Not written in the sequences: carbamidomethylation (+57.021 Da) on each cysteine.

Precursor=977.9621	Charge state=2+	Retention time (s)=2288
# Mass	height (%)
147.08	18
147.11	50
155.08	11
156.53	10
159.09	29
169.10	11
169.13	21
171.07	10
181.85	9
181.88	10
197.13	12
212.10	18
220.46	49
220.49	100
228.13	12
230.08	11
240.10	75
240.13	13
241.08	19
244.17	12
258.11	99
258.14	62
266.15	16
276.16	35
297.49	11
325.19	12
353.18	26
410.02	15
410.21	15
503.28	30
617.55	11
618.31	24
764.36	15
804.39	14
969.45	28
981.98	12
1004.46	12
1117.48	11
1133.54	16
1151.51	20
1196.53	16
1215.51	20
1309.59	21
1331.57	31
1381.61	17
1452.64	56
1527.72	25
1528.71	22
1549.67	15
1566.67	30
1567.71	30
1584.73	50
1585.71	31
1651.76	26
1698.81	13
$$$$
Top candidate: EQLGPVTQEFWDNLEK, carrying a sodium ion in place of a proton (+21.982 Da) at an undetermined site 90%
Peaks accounted for:
258.11 b2
240.10 b2-H2O
258.14 y2-H2O
1452.64 b12
147.11 y1
1584.73 y13
276.16 y2
1331.57 y10
1567.71 y13-NH3
503.28 y4
1566.67 b13
159.09 immonium W
969.45 precursor-NH3²⁺
353.18 b3-H2O
1527.72 y12
618.31 y5
169.13 internal PV-CO
1151.51 b10
241.08 b2-NH3
1133.54 b10-H2O
764.36 y12²⁺
1549.67 b13-NH3
410.21 b4-H2O
804.39 y6
1004.46 b9
228.13 internal NL
197.13 internal PV
230.08 internal DN
155.08 internal GP

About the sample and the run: Taxon: Plasmodium falciparum 3D7. Sample details: material: asexual blood-stage parasites (saponin-isolated); extract: anti-HA immunoprecipitate. Enzyme used for proteolysis: trypsin. Acquisition: HCD on Q Exactive HF.